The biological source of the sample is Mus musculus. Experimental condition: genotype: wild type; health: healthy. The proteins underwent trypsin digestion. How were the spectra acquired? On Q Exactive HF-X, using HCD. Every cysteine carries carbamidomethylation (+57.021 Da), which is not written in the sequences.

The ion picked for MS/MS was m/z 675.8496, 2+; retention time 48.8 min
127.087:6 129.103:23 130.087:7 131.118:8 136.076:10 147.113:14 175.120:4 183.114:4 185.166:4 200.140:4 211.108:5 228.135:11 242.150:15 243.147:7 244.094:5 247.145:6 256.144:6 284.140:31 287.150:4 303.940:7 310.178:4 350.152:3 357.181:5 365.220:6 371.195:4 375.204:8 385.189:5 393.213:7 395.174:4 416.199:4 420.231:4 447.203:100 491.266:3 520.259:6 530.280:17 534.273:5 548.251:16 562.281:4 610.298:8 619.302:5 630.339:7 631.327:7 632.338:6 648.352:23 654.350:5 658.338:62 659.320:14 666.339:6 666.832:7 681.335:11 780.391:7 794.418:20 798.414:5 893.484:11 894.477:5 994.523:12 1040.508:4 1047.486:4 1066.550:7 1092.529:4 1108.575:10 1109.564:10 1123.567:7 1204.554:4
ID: LNETLDENFKK (very high, 99%)
Modified residues: none
Calculated monoisotopic mass: 1349.6827 Da
Mass error: +1.4 ppm
Matched intensity: 18%
Bonds covered: 6 of 10
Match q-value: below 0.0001
From protein: BAR/IMD domain-containing adapter protein 2-like 1 (Baiap2l1, Q9DBJ3)
Location: 85-95
Organism: Mus musculus
Precursor neutral mass: 1349.685 Da
Order taken from the database: D6-K10
Fragment assignments:
147.113 y(1)
780.391 y(6)
893.484 y(7)
994.523 y(8)
1123.567 y(9)
619.302 y(10)++
228.135 b(2)
357.181 b(3)
129.103 y(1)-H2O
130.087 y(1)-NH3
610.298 y(10)-H2O++
211.108 b(2)-NH3
200.140 a(2)